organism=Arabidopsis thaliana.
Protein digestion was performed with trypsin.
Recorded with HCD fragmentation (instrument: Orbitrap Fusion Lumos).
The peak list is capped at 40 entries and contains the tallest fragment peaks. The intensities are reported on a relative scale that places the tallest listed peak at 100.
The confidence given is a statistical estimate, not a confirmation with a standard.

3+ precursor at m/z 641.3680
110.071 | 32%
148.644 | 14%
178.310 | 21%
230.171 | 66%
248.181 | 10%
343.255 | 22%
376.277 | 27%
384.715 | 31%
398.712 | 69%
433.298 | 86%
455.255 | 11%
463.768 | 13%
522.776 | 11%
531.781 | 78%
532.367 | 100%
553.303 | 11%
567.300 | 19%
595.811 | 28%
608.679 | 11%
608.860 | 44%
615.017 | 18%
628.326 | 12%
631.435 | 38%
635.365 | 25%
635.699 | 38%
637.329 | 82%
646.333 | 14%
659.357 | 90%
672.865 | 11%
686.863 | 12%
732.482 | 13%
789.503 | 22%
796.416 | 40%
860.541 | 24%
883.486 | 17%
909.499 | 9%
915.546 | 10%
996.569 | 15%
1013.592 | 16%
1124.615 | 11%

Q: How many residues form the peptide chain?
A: It contains 15 residues.

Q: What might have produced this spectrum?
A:
- [TMT6plex]-LSGGDHIH[Oxidation]AGTVVGK[TMT6plex] - 0.90

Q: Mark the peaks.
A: 110.071 imm(H), 230.171 whole tag, 343.255 b1, 376.277 y1, 398.712 b6++, 433.298 y2, 455.255 b7++, 522.776 b8-H2O++, 531.781 b8++, 532.367 y3, 567.300 b9++, 595.811 b10++, 631.435 y4, 635.365 precursor-H2O+++, 635.699 precursor-NH3+++, 637.329 b11-H2O++, 646.333 b11++, 659.357 b5, 686.863 b12-H2O++, 732.482 y5, 789.503 y6, 796.416 b6, 860.541 y7, 909.499 b7, 996.569 y8-NH3, 1013.592 y8

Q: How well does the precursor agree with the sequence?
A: Computed m/z 641.3668, giving +1.8 ppm error.

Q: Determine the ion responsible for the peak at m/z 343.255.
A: mz=343.255; ion=b1; description=the first residue (L), charge 1+

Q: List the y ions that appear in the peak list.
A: y1, y2, y3, y4, y5, y6, y7 and y8.